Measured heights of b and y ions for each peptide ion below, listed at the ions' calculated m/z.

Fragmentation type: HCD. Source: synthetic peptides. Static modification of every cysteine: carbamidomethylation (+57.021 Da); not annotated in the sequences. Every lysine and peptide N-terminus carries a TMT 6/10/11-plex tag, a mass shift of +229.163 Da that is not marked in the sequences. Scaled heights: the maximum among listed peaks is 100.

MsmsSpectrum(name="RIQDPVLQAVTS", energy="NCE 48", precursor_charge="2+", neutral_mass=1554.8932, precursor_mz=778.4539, mz_values=[106.050, 207.098, 386.271, 469.785, 499.355, 526.327, 627.414, 742.441, 814.467, 938.562], intensity_values=[6, 20, 47, 49, 14, 20, 24, 100, 18, 18], annotation=["y1", "y2", "b1", "b6++", "b2", "b7++", "b3", "b4", "y8", "b6"])

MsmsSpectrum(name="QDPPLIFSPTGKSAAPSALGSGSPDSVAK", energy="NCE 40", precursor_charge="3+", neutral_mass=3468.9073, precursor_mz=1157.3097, mz_values=[120.081, 358.229, 376.276, 447.313, 473.256, 546.381, 570.308, 633.413, 780.445, 845.493, 870.508, 893.529, 914.024, 932.525, 949.543, 985.062, 989.547, 1040.598, 1076.578, 1112.623, 1127.630, 1133.600, 1172.150, 1246.684, 1317.721, 1404.753, 1499.337, 1501.806, 1572.843], intensity_values=[1, 18, 16, 15, 100, 3, 4, 20, 8, 15, 2, 5, 2, 3, 3, 2, 5, 3, 5, 2, 2, 8, 2, 3, 2, 1, 1, 5, 1], annotation=["imm. F", "b1", "y1", "y2", "b2", "y3", "b3", "y4", "b5", "y6", "b12++", "b6", "b13++", "y7", "b14++", "b15++", "y8", "b7", "y9", "b18++", "b8", "y10", "y21++", "y11", "y12", "y13", "y27++", "y14", "y15"])

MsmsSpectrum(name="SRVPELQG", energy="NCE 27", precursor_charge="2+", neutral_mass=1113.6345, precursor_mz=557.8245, mz_values=[204.098, 317.182, 399.737, 456.279, 473.303, 520.309, 543.277, 572.372, 642.346, 798.467, 911.551], intensity_values=[16, 8, 37, 15, 5, 100, 13, 8, 4, 8, 7], annotation=["y2", "y3", "b5++", "b6++", "b2", "b7++", "y5", "b3", "y6", "b5", "b6"])

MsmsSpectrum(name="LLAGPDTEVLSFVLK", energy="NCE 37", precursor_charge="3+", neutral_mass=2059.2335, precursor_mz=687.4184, mz_values=[343.254, 376.276, 456.338, 489.360, 527.375, 584.397, 588.428, 735.497, 796.477, 822.529, 897.524, 935.613, 1026.567, 1125.635], intensity_values=[7, 92, 20, 100, 34, 34, 60, 30, 29, 39, 16, 15, 92, 26], annotation=["b1", "y1", "b2", "y2", "b3", "b4", "y3", "y4", "b6", "y5", "b7", "y6", "b8", "b9"])

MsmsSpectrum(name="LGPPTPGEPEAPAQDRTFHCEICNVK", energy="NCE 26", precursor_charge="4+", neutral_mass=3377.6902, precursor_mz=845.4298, mz_values=[343.254, 376.276, 400.276, 475.344, 564.955, 576.291, 589.387, 644.821, 695.429, 702.014, 725.693, 743.381, 749.418, 796.725, 801.058, 839.739, 862.502, 877.434, 895.430, 930.777, 968.472, 968.792, 978.546, 1001.815, 1052.517, 1088.036, 1114.568, 1152.557, 1201.083, 1204.641, 1275.678, 1342.642], intensity_values=[2, 19, 5, 3, 3, 4, 12, 3, 75, 22, 23, 7, 21, 8, 100, 28, 5, 26, 54, 12, 3, 8, 54, 19, 66, 13, 12, 9, 52, 5, 7, 4], annotation=["b1", "y1", "b2", "y2", "y11+++", "y7++", "y3", "y8++", "b5", "y15+++", "y16+++", "b19+++", "y4", "b20+++", "y18+++", "b21+++", "y5", "b22+++", "y21+++", "b23+++", "y13++", "b24+++", "b8", "b25+++", "y15++", "y16++", "b19++", "y17++", "y18++", "b10", "b11", "y21++"])

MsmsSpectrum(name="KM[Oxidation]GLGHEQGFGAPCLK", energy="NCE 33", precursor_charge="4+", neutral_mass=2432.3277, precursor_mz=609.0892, mz_values=[325.199, 366.888, 373.725, 376.276, 409.244, 409.902, 452.588, 471.596, 481.299, 489.360, 511.289, 520.618, 539.625, 549.828, 563.305, 614.350, 649.390, 678.379, 706.890, 746.443, 780.424, 808.935, 817.480, 844.453, 874.502, 1078.592], intensity_values=[5, 4, 100, 28, 4, 7, 19, 44, 3, 31, 33, 11, 90, 15, 23, 17, 23, 6, 8, 63, 4, 17, 2, 19, 7, 1], annotation=["y3++", "b6+++", "y4++", "y1", "y5++", "b7+++", "b8+++", "b9+++", "b5++", "y2", "y7++", "b10+++", "b11+++", "b6++", "b12+++", "b7++", "y3", "b8++", "b9++", "y4", "b10++", "b11++", "y5", "b12++", "y6", "y8"])

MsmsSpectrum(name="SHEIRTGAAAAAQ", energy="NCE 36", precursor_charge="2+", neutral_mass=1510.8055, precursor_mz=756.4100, mz_values=[147.076, 218.114, 317.202, 454.261, 541.301, 576.820, 583.304, 612.338, 647.857, 683.375, 696.388, 816.432, 929.516, 1058.559, 1195.618, 1294.707], intensity_values=[47, 27, 22, 10, 9, 22, 29, 63, 100, 61, 14, 10, 25, 10, 20, 8], annotation=["y1", "y2", "b1", "b2", "b8++", "b9++", "b3", "b10++", "b11++", "b12++", "b4", "y9", "y10", "y11", "y12", "b11"])

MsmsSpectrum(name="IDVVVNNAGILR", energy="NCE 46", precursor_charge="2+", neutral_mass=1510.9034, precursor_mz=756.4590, mz_values=[175.119, 288.203, 343.254, 401.287, 458.281, 529.346, 557.350, 643.389, 656.418, 755.486, 757.432, 856.500, 869.529, 955.568, 983.572, 1054.637, 1111.631, 1169.664], intensity_values=[55, 9, 17, 2, 100, 20, 53, 5, 58, 20, 5, 6, 11, 6, 4, 16, 2, 5], annotation=["y1", "y2", "b1", "y3", "b2", "y5", "b3", "y6", "b4", "b5", "y7", "y8", "b6", "y9", "b7", "y10", "b9", "y11"])

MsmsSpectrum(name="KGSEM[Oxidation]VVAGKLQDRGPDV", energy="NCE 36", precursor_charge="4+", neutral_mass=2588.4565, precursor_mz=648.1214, mz_values=[430.766, 504.283, 543.289, 553.818, 603.352, 683.066], intensity_values=[25, 12, 25, 12, 100, 12], annotation=["b4++", "b5++", "y5", "b6++", "b7++", "b13+++"])

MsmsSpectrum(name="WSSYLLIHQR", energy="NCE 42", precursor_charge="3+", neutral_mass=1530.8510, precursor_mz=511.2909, mz_values=[175.119, 220.622, 277.164, 303.178, 416.250, 440.236, 503.282, 553.320, 590.314, 666.405, 753.377, 779.489, 866.461, 979.545, 1116.616], intensity_values=[62, 31, 8, 29, 25, 71, 37, 64, 100, 49, 72, 12, 39, 4, 3], annotation=["y1", "y3++", "y4++", "y2", "b1", "y3", "b2", "y4", "b3", "y5", "b4", "y6", "b5", "b6", "y9"])